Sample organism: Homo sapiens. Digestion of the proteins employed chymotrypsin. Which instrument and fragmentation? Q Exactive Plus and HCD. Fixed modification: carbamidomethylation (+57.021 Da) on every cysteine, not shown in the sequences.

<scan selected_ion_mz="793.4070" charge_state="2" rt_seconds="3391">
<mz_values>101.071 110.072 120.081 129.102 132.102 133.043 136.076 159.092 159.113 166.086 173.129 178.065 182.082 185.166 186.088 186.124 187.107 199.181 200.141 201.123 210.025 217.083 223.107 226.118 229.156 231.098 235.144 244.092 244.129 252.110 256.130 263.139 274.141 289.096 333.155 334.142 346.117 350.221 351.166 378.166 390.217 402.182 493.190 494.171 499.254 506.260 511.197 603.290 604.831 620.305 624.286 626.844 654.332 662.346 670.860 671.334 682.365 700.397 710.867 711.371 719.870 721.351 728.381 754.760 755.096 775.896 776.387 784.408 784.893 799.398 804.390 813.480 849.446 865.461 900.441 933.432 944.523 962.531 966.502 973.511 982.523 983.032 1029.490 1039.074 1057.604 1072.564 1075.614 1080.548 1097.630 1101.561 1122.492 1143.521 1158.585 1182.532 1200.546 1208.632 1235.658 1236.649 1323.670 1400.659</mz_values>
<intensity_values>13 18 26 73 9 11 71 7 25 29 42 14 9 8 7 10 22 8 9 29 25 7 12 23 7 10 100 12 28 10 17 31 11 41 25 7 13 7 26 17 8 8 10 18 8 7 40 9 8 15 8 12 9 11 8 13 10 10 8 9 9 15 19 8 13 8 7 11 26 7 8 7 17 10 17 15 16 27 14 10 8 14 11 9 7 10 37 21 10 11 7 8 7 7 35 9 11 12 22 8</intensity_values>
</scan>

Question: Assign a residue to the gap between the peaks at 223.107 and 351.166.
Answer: Gap: 128.059 | Match: glutamine (Q) | Residue mass: 128.059

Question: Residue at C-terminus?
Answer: Phenylalanine (F)

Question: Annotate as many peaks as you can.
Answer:
101.071  immonium Q
120.081  immonium F
133.043  immonium C(cam)
136.076  immonium Y
166.086  y1
186.088  internal QG
223.107  y2
235.144  a2
244.129  internal DK
263.139  b2
289.096  internal CQ
333.155  y3-H2O
334.142  y3-NH3
346.117  internal CQG
351.166  y3
378.166  b3
402.182  internal ICQ
493.190  y4-H2O
494.171  y4-NH3
506.260  b4
511.197  y4
604.831  y10²⁺
620.305  b5
624.286  y5
662.346  y11²⁺
710.867  b12²⁺
711.371  b12²⁺ isotope
721.351  b6
784.408  p-H2O²⁺
784.893  p-NH3²⁺
849.446  b7
865.461  y7
944.523  b8-H2O
962.531  b8
966.502  y8
1057.604  b9-H2O
1075.614  b9
1080.548  y9
1323.670  y11

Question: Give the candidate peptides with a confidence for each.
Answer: {"YVDKNTKIICQGF": "high, 99%"}

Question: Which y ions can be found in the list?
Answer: y1, y2, y3, y4, y5, y7, y8, y9, y10 and y11.

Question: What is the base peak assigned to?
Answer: m/z 235.144 is a2: the first 2 residues (YV), charge 1+, minus CO.

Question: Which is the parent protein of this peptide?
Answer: Succinate--CoA ligase [ADP/GDP-forming] subunit alpha, mitochondrial (SUCLG1, P53597), residues 51 to 63.

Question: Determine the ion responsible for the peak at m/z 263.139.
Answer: Peak m/z 263.139 -> b2: the first 2 residues (YV), charge 1+.